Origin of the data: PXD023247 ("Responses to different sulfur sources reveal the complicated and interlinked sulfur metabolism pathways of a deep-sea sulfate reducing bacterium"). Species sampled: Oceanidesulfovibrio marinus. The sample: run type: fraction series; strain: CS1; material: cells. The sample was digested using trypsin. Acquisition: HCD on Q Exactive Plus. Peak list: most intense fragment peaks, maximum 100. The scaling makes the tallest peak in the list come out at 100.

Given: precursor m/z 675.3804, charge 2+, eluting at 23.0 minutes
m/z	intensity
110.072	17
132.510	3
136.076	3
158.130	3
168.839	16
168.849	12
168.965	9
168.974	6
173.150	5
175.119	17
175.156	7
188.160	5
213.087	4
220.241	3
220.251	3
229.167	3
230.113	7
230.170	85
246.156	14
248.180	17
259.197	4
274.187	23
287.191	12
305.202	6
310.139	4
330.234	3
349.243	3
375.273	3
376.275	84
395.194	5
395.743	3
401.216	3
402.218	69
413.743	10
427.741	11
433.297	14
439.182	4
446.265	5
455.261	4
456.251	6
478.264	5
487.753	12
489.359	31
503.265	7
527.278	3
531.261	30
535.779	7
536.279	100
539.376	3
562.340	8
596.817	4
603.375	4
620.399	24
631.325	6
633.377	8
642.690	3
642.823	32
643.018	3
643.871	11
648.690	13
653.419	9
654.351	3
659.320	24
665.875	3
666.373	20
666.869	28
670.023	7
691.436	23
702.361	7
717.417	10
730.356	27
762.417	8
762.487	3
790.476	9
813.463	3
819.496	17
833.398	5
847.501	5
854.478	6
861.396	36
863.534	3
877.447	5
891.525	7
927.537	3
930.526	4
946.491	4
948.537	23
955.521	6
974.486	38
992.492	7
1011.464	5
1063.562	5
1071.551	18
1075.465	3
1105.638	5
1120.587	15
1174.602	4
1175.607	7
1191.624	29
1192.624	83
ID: [+229.1629]-GDEQAMIK[+229.1629] - 99%
Modifications: a TMT 6/10/11-plex tag on the N-terminus and a TMT 6/10/11-plex tag on K8; Chemical formula: C52[13C]8H102N12[15N]2O18S; Calculated monoisotopic mass: 1348.7426 Da; Mass error: +2.7 ppm; Backbone bonds with an ion: 7 of 7; Measured neutral mass: 1348.746 Da; Residues whose order the peaks leave open: none
Explained peaks:
ion	m/z
intact tag	230.170
y1	376.275
b2	402.218
b7	974.486
b6	861.396
y2	489.359
b3	531.261
prec-17(2+)	666.869
b5	730.356
y3	620.399
b4	659.320
y6	948.537
y4	691.436
prec-18(2+)	666.373
y5	819.496
b1	287.191
a5	702.361
a3	503.265
a4	631.325
y7	1063.562
a6	833.398
y6-18	930.526
a7	946.491
y3-17	603.375
a1	259.197
Apparently also in the isolation window: [+229.1629]-M[+15.9949]LLNHTPPDEAEGK[+229.1629] [z=3] - y2 433.297, y3 562.340, y4 633.377, b4 717.417, y5 762.417, b5 854.478, y6 877.447, b6 955.521, y8 1071.551